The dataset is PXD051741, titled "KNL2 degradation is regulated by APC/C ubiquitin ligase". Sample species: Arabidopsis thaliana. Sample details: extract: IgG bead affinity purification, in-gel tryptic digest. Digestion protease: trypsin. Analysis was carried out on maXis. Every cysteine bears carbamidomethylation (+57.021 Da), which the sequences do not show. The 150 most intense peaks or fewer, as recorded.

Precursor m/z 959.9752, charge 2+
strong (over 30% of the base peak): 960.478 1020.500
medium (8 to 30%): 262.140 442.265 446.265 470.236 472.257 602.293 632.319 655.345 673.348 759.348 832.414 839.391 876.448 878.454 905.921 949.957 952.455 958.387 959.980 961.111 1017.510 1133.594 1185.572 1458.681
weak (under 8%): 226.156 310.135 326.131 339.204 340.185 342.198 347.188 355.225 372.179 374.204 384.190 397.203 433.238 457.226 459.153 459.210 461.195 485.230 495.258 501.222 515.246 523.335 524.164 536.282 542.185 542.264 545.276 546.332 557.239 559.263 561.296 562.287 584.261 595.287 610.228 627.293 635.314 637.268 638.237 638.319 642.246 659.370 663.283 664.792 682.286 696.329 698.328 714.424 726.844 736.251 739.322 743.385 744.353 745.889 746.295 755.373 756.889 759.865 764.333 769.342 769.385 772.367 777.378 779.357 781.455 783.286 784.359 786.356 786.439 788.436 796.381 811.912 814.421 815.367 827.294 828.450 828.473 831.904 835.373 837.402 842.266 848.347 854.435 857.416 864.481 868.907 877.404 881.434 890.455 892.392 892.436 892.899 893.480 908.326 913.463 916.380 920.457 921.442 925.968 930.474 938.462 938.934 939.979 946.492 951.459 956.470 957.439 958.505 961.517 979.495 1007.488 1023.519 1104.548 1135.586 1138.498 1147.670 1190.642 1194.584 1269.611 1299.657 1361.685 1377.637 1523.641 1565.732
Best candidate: ISAGNDDLIGSMIADAIDK (0.99)
Chemical formula: C80H135N21O31S
Explained intensity: 16%
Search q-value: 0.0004
Precursor neutral mass: 1917.936 Da
Termini: one end was not made by the enzyme
Peak annotations: 262.140 y2; 446.265 y4; 561.296 y5; 632.319 y6; 769.342 b8-NH3; 786.356 b8; 876.448 y8; 881.434 b9-H2O; 938.462 b10-H2O; 951.459 prec-NH3(2+); 956.470 b10; 959.980 prec(2+); 1020.500 y10; 1133.594 y11; 1269.611 b13-H2O; 1361.685 y13